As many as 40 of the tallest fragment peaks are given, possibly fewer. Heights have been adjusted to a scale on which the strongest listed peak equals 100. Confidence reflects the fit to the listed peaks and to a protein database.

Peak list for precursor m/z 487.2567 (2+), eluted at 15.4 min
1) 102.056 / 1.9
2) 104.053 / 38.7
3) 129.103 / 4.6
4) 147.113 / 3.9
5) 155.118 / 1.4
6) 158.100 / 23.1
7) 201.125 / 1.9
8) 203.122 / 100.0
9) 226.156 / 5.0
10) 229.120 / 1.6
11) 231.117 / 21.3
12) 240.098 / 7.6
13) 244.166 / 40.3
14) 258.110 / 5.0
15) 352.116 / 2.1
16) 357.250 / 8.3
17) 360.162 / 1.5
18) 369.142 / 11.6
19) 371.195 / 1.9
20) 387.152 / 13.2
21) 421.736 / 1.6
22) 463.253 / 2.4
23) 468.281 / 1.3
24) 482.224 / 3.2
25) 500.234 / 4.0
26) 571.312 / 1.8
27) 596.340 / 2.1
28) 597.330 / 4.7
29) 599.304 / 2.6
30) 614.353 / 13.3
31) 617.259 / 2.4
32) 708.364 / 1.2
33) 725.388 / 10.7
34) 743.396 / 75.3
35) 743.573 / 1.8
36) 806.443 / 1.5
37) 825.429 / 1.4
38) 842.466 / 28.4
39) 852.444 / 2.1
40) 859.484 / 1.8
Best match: MVEQELPK
Match confidence: very high, 99%
Other candidates: none close
Modifications: none; Elemental formula: C42H72N10O14S; Calculated monoisotopic mass: 972.4950 Da; Cleavages seen: 6 of 7; Neutral mass: 972.499 Da; Order not shown by the fragments: Q4-E5
Peaks accounted for:
1) 102.056 / 1.9 = E immonium
2) 104.053 / 38.7 = M immonium
3) 129.103 / 4.6 = y1-18
4) 147.113 / 3.9 = y1
5) 155.118 / 1.4 = ?
6) 158.100 / 23.1 = ?
7) 201.125 / 1.9 = int. VE-28
8) 203.122 / 100.0 = a2
9) 226.156 / 5.0 = y2-18
10) 229.120 / 1.6 = int. VE
11) 231.117 / 21.3 = b2
12) 240.098 / 7.6 = int. EQ-18
13) 244.166 / 40.3 = y2
14) 258.110 / 5.0 = int. EQ
15) 352.116 / 2.1 = ?
16) 357.250 / 8.3 = y3
17) 360.162 / 1.5 = b3
18) 369.142 / 11.6 = int. EQE-18
19) 371.195 / 1.9 = int. QEL
20) 387.152 / 13.2 = int. EQE
21) 421.736 / 1.6 = y7^2
22) 463.253 / 2.4 = ?
23) 468.281 / 1.3 = y4-18
24) 482.224 / 3.2 = ?
25) 500.234 / 4.0 = int. EQEL
26) 571.312 / 1.8 = ?
27) 596.340 / 2.1 = y5-18
28) 597.330 / 4.7 = y5-17
29) 599.304 / 2.6 = ?
30) 614.353 / 13.3 = y5
31) 617.259 / 2.4 = b5
32) 708.364 / 1.2 = ?
33) 725.388 / 10.7 = y6-18
34) 743.396 / 75.3 = y6
35) 743.573 / 1.8 = ?
36) 806.443 / 1.5 = ?
37) 825.429 / 1.4 = ?
38) 842.466 / 28.4 = y7
39) 852.444 / 2.1 = ?
40) 859.484 / 1.8 = ?

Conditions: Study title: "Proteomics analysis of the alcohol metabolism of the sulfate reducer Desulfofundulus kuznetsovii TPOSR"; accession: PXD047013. Origin (species): Desulfofundulus sp. TPOSR. Conditions of this sample: strain: TPOSR (DSM 110707); genome: GCF_011393055.1; material: cells; treatment: lactate (20 mM) as electron donor; time: mid-exponential phase. The protein sample was treated with trypsin for digestion. Acquired on Orbitrap Exploris 480 with HCD.